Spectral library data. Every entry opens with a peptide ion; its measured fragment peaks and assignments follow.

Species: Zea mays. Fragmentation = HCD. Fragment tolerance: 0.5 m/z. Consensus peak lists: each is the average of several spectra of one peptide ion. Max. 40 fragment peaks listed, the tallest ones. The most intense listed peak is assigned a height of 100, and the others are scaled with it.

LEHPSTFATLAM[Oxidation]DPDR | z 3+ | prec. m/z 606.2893
129.35 20
136.00 18
175.12 24 y1
187.16 13
260.15 15
288.25 10
380.28 20 b3
387.25 84 y3
388.20 10 y3 isotope
434.33 11
484.03 14 b9-H2O++
492.66 9
502.32 16 y4
526.46 18
571.45 19
585.35 15
588.43 9
589.48 100
648.42 19
649.32 38 y5
650.31 10 y5 isotope
656.41 40
657.44 9
665.38 10 b6
720.44 58 y6
721.47 16 y6 isotope
747.53 15
769.51 9
794.44 10 b7-H2O
812.50 16 b7
827.42 13
833.50 18 y7
883.50 16 b8
924.54 13
925.55 9
934.46 9 y8
940.54 12
966.52 39 b9-H2O
967.57 15 b9-H2O isotope
984.58 21 b9
Probability correct: 99%

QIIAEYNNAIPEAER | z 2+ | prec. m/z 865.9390
601.23 100 y5
714.33 16 y6
785.38 12 y7
1000.41 10 b9-NH3
1013.43 26 y9
1176.50 32 y10
1177.48 17 y10 isotope
1305.56 20 y11
1306.56 12 y11 isotope
1376.60 32 y12
1377.60 20 y12 isotope
1489.70 21 y13
1490.70 15 y13 isotope
Probability correct: 99%